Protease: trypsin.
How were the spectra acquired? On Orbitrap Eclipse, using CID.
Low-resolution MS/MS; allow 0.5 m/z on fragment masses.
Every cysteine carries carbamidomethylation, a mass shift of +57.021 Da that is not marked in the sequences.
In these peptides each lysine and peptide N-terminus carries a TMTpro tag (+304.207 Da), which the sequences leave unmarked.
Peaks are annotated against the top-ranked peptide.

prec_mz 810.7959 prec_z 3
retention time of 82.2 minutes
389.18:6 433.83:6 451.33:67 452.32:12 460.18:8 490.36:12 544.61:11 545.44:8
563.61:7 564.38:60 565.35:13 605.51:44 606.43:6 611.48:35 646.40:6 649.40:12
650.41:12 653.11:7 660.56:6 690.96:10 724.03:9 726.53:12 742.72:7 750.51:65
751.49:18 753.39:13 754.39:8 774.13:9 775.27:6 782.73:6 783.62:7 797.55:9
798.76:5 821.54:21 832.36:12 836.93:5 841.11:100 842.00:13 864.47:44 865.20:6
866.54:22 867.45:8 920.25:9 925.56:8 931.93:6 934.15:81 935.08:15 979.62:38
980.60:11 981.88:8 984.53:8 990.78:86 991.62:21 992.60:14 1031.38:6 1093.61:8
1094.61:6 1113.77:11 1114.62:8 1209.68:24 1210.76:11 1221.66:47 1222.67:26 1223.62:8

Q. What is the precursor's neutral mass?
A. The m/z less the proton mass (1.00728), all multiplied by 3, is 2429.366 Da.

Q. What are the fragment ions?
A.
- y1, 451.33
- y2, 564.38
- y3, 750.51
- y4, 821.54
- y5, 984.53
- y7, 1209.68
- y7(2+), 605.51
- y9(2+), 726.53
- b4, 753.39
- b5, 866.54
- b6, 979.62
- b7, 1093.61
- b8, 1221.66
- b8(2+), 611.48
- b10(2+), 724.03
- b12(2+), 841.11
- b13(2+), 934.15
- b14(2+), 990.78
- y2 13C, 565.35
- y3 13C, 751.49
- b4 13C, 754.39
- b5 13C, 867.45
- b6 13C, 980.60
- y7 13C, 1210.76
- b8 13C, 1222.67

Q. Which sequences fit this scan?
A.
1. M[+15.9949]STLLINQPQYAWLK | 0.99

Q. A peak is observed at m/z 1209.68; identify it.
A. The ion at m/z 1209.68 is y7, corresponding to the last 7 residues (PQYAWLK), charge 1+.